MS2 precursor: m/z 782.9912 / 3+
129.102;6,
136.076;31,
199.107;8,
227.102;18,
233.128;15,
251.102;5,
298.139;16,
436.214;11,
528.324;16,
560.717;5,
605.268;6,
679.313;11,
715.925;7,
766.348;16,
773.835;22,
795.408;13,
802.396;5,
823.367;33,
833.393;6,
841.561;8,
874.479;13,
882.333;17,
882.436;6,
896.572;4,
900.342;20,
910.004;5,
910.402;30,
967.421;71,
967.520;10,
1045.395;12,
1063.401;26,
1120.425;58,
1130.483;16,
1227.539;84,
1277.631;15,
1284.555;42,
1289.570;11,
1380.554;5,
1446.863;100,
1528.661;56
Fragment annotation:
y4: 436.214
y6 +GW: 679.313
y7 +S: 766.348
y8 +G: 823.367
y9 +S: 910.402
y10 +G: 967.421
y11 +Y: 1130.483
y12 +P: 1227.539
y13 +G: 1284.555
b10: 900.342
b11 +Y: 1063.401
b12 +G: 1120.425
b12^2: 560.717
b14 +PY: 1380.554
y5-NH3: 605.268
b10-H2O: 882.333
b11-H2O: 1045.395
int(SY): 251.102
Imm-Y: 136.076
Sequences that fit:
1. HGS(fo)GSGQSSSYGPYGSGSGWSSSR	5%
2. HGSGSGQS(fo)SSYGPYGSGSGWSSSR	5%
3. HGSGSGQSS(fo)SYGPYGSGSGWSSSR	5%
4. HGSGSGQSSS(fo)YGPYGSGSGWSSSR	5%
5. other	80%

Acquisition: Species sampled: Mus musculus. Sample conditions: material: CD4+ effector T cells; extract: Strep-Tactin affinity purification of PD-1 complexes. Protein cleavage by trypsin. For these measurements the instrument was Orbitrap Fusion Lumos. Fragment m/z values are singly charged equivalents where a charge could be assigned, and as recorded otherwise.